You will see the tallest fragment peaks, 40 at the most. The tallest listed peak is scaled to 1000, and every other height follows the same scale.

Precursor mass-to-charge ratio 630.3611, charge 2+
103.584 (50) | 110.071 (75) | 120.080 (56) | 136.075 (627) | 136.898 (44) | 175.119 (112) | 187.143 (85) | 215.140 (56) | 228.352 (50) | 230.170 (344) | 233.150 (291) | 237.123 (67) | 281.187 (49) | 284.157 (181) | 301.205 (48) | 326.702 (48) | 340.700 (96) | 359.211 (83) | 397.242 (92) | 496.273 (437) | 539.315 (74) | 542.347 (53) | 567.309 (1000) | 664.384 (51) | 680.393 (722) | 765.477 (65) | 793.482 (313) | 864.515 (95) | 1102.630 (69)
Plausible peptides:
1) (tmt)-EHALLAYTL, probability 0.99
Molecular formula: C56[13C]4H95N12[15N]O16
Calculated monoisotopic mass: 1258.7124 Da
Explained intensity: 82%
Cleavages seen: 7 of 8
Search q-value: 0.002
Peptide ends: one end was not made by the enzyme
Residues whose order the peaks leave open: T8-L9
Peak assignments: 110.071 immonium H | 136.075 immonium Y | 215.140 y2-H2O | 230.170 tag ion | 233.150 y2 | 340.700 b4++ | 359.211 b1 | 397.242 b5++ | 496.273 b2 | 539.315 a3 | 567.309 b3 | 680.393 b4 | 765.477 a5 | 793.482 b5 | 864.515 b6

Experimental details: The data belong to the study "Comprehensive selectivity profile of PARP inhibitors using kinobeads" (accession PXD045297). Sample origin: Homo sapiens. Experimental condition: material: lysate mix of HEK293, K-562, HepG2 cells and placenta; method: kinobeads pull-down, TMT labelled. Digested with trypsin.